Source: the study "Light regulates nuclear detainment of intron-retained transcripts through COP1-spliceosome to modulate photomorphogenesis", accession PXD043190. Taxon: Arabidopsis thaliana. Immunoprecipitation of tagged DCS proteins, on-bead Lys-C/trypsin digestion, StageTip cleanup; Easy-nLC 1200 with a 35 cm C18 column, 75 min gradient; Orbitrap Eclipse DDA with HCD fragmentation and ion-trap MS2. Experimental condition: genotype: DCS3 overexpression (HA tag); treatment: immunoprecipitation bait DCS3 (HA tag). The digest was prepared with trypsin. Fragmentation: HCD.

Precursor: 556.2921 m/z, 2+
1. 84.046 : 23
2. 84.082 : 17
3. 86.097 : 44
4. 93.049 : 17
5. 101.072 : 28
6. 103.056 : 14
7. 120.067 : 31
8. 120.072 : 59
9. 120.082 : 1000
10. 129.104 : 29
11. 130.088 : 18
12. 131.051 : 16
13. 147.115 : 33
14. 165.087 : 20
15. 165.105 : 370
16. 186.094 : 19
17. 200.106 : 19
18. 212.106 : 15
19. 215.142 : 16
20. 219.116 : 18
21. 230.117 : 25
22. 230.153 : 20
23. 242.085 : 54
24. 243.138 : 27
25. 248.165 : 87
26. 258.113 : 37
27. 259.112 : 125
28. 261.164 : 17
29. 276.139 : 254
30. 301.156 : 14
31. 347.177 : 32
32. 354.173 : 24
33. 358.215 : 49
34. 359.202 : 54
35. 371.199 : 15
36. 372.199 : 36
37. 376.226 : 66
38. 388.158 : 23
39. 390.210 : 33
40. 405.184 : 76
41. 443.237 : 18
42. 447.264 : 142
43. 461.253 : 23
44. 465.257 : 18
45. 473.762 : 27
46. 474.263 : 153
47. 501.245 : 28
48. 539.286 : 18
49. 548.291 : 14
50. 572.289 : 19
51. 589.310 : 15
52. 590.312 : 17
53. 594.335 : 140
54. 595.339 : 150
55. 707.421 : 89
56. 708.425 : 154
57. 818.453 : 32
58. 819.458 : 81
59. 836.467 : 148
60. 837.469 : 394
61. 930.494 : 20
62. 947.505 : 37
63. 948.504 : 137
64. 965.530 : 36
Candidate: FQELFAQTK (99%)
Modifications: none; Molecular formula: C52H78N12O15; Calculated mass: 1110.5710 Da; Intensity explained: 60%; Bond coverage: 7 of 8; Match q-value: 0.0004; Neutral mass: 1110.570 Da; Residues whose order the peaks leave open: F1-Q2
Explained peaks: 84.05 imm(E-H2O) | 84.08 imm(K-NH3) | 86.10 imm(L/I) | 101.07 imm(Q) | 120.08 imm(F) | 129.10 y1-H2O | 130.09 y1-NH3 | 147.12 y1 | 200.11 internal AQ | 212.11 internal QT-H2O | 215.14 internal EL-CO | 219.12 internal FA | 230.12 internal QT | 230.15 y2-H2O | 243.14 internal EL | 248.17 y2 | 258.11 internal QE | 259.11 b2-NH3 | 261.16 internal LF | 276.14 b2 | 301.16 internal AQT | 347.18 internal FAQ | 358.22 y3-H2O | 359.20 y3-NH3 | 371.20 internal QEL | 372.20 internal ELF-H2O | 376.23 y3 | 388.16 b3-NH3 | 390.21 internal ELF | 405.18 b3 | 447.26 y4 | 473.76 y8-H2O 2+ | 501.25 b4-NH3 | 594.34 y5 | 707.42 y6 | 818.45 y7-H2O | 836.47 y7 | 947.51 y8-NH3